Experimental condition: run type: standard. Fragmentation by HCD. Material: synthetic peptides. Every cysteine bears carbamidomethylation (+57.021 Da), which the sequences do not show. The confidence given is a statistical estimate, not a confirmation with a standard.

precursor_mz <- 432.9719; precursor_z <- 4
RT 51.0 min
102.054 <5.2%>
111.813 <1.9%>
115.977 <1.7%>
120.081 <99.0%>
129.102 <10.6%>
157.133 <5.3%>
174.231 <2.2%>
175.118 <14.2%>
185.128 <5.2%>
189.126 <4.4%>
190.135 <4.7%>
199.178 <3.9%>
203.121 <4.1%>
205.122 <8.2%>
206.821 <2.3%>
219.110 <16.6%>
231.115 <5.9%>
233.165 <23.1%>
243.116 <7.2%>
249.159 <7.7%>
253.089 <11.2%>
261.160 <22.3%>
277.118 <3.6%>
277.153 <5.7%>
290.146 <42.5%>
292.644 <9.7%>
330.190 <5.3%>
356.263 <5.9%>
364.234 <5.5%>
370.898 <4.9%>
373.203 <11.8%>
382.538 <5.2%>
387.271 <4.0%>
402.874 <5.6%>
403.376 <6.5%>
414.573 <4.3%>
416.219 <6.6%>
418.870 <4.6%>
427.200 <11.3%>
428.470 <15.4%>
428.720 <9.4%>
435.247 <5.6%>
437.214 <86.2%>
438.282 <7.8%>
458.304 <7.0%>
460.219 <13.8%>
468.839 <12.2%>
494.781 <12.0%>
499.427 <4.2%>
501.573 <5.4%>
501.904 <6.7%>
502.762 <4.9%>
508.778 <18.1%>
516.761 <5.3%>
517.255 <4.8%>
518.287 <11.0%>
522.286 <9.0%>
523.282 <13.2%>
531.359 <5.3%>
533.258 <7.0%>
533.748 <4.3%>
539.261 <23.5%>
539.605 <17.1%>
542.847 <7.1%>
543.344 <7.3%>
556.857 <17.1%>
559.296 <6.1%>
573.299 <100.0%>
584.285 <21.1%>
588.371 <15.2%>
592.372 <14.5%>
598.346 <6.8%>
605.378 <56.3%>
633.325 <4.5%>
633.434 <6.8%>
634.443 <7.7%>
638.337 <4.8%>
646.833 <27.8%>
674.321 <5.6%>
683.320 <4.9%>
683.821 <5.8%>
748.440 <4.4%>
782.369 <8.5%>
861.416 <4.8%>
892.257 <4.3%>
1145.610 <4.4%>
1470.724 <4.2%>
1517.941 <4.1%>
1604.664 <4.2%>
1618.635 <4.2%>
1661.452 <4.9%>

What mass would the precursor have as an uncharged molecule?
The calculation (m/z − 1.00728) × 4 returns 1727.858 Da.

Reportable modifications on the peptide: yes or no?
No reportable modification.

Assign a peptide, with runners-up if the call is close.
LLHFARMFEFFDR (almost certain, 99%)

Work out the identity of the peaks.
immonium E (102.05); immonium F (120.08); y1 (175.12); a2 (199.18); y3^2+ (219.11); internal FE (277.12); y2 (290.15); y4^2+ (292.64); b3 (364.23); b9^3+ (382.54); precursor-H2O^4+ (428.47); precursor-NH3^4+ (428.72); b7^2+ (435.25); y3 (437.21); y11^3+ (501.57); y11^3+ 13C (501.90); b8^2+ (508.78); y12^3+ (539.26); b9^2+ (573.30); y4 (584.29); b10^2+ (646.83); y10-H2O^2+ (674.32); y10^2+ (683.32); y10^2+ 13C (683.82); b9 (1145.61)

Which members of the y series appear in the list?
y1, y2, y3, y4, y10, y11 and y12.

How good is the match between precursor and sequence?
We calculate m/z 432.9724, so the error is -1.2 ppm.

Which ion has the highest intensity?
The ion b9^2+ accounts for m/z 573.299: the first 9 residues (LLHFARMFE), charge 2+.

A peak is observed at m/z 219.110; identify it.
The ion y3^2+ accounts for m/z 219.110: the last 3 residues (FDR), charge 2+.